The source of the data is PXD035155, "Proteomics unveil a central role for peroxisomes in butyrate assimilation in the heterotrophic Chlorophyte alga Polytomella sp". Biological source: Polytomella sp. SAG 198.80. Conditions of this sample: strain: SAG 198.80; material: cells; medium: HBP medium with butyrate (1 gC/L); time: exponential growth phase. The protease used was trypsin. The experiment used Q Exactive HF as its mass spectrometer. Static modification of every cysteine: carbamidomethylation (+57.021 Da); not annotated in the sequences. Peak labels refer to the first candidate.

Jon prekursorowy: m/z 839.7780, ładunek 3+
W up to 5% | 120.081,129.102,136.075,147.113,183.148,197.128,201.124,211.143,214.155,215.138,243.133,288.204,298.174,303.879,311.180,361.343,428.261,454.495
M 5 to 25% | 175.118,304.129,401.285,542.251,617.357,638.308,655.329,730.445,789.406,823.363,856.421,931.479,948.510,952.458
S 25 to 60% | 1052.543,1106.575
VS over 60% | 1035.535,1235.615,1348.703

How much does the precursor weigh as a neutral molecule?
Applying (m/z − 1.00728) × 3 yields 2516.312 Da.

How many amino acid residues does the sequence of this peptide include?
22 residues.

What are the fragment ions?
y1 (175.118) | int LT-H2O (197.128) | int IS (201.124) | a2 (214.155) | int LT (215.138) | int LE (243.133) | y2 (288.204) | y3 (401.285) | b5 (542.251) | y5 (617.357) | b6-NH3 (638.308) | b6 (655.329) | y6 (730.445) | b8 (856.421) | y7-NH3 (931.479) | y7 (948.510) | b9-NH3 (952.458) | y8 (1035.535) | b10-H2O (1052.543) | y9 (1106.575) | y10 (1235.615) | y11 (1348.703)

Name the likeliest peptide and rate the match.
QLADNISNLTVLEASW[Dioxidation]LSEILR
P(correct): 90%

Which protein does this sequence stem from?
Ribosomal protein L7/L12 C-terminal domain-containing protein (PPAR00522_LOCUS6302, A0A7S0URM6, Polytomella parva), residues 44 to 65.

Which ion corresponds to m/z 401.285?
Ion y3 is the peak at m/z 401.285: the last 3 residues (ILR), charge 1+.